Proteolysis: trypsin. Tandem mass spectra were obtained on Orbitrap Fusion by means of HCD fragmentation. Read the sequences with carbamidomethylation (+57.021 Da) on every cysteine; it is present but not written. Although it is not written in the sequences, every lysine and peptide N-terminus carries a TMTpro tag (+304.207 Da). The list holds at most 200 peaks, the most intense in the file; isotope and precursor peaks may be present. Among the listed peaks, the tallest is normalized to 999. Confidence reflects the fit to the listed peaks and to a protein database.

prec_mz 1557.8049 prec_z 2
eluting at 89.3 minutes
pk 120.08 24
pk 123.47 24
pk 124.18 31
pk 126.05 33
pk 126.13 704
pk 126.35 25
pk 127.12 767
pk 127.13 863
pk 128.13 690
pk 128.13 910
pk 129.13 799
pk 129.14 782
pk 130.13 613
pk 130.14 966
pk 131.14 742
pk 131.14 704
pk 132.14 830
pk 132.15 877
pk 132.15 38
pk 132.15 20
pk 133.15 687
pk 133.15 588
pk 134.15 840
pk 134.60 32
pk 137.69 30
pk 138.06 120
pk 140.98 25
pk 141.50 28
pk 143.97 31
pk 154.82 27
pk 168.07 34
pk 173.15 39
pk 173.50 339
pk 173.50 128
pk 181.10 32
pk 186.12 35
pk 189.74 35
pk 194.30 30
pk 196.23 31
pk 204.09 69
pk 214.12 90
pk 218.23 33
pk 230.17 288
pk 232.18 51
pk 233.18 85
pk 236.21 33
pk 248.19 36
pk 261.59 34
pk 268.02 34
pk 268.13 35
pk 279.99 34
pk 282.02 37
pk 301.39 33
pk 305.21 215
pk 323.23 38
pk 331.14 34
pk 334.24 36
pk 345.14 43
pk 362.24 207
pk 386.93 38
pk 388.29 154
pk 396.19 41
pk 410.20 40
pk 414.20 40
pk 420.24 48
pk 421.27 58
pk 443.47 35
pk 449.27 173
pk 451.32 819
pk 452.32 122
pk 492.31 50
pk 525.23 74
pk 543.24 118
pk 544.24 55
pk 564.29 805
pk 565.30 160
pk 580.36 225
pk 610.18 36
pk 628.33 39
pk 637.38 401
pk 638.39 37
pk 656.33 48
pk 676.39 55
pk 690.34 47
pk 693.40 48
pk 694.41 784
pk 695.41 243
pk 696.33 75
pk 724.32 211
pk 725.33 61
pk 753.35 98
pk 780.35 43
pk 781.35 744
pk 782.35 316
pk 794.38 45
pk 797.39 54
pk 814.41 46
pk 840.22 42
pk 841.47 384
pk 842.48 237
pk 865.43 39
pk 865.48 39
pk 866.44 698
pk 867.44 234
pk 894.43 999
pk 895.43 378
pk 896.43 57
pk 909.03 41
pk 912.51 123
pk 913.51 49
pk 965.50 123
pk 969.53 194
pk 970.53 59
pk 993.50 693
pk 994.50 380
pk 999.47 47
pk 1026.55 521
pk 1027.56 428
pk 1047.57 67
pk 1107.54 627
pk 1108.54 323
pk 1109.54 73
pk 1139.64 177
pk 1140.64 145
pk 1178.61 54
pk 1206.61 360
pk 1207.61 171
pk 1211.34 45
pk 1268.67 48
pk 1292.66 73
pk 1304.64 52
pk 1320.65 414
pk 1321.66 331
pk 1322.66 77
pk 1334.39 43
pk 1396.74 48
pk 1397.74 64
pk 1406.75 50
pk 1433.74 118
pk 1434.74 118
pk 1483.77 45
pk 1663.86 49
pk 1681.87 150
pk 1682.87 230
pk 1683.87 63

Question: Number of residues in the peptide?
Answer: 26 residues long.

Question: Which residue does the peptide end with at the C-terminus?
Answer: K = lysine.

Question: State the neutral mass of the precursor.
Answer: Neutral mass = 2 × (m/z − 1.00728) = 3113.595 Da.

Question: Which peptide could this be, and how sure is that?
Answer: GSDCGIVNVNIPTSGAEIGGAFGGEK
Assignment confidence: 99%

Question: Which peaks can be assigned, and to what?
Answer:
y1: 451.32
y2: 580.36
y3: 637.38
y4: 694.41
y5: 841.47
y6: 912.51
y7: 969.53
y8: 1026.55
y9: 1139.64
y10: 1268.67
y12: 1396.74
y13: 1483.77
y15: 1681.87
b1: 362.24
b2: 449.27
b3: 564.29
b4: 724.32
b5: 781.35
b6: 894.43
b7: 993.50
b8: 1107.54
b9: 1206.61
b10: 1320.65
b11: 1433.74
y4-H2O: 676.39
y15-H2O: 1663.86
a1: 334.24
a2: 421.27
a4: 696.33
a5: 753.35
a6: 866.44
a7: 965.50
a9: 1178.61
a10: 1292.66
int VN-CO: 186.12
int VN: 214.12
int CGI: 331.14
int SGAE: 345.14
int PTSGA: 414.20
int PTSGAE: 543.24
immonium F: 120.08
tag ion: 305.21
reporter ion: 126.13
reporter ion: 127.12
reporter ion: 127.13
reporter ion: 128.13
reporter ion: 128.13
reporter ion: 129.13
reporter ion: 129.14
reporter ion: 130.13
reporter ion: 130.14
reporter ion: 131.14
reporter ion: 131.14
reporter ion: 132.14
reporter ion: 132.15
reporter ion: 132.15
reporter ion: 132.15
reporter ion: 133.15
reporter ion: 133.15
reporter ion: 134.15
y1 isotope: 452.32
int PTSGAE isotope: 544.24
b3 isotope: 565.30
y3 isotope: 638.39
y4 isotope: 695.41
b4 isotope: 725.33
b5 isotope: 782.35
y5 isotope: 842.48
a6 isotope: 867.44
b6 isotope: 895.43
b6 2nd isotope: 896.43
y6 isotope: 913.51
y7 isotope: 970.53
b7 isotope: 994.50
y8 isotope: 1027.56
b8 isotope: 1108.54
b8 2nd isotope: 1109.54
y9 isotope: 1140.64
b9 isotope: 1207.61
b10 isotope: 1321.66
b10 2nd isotope: 1322.66
y12 isotope: 1397.74
b11 isotope: 1434.74
y15 isotope: 1682.87
y15 2nd isotope: 1683.87

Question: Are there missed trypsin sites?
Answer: No missed cleavages.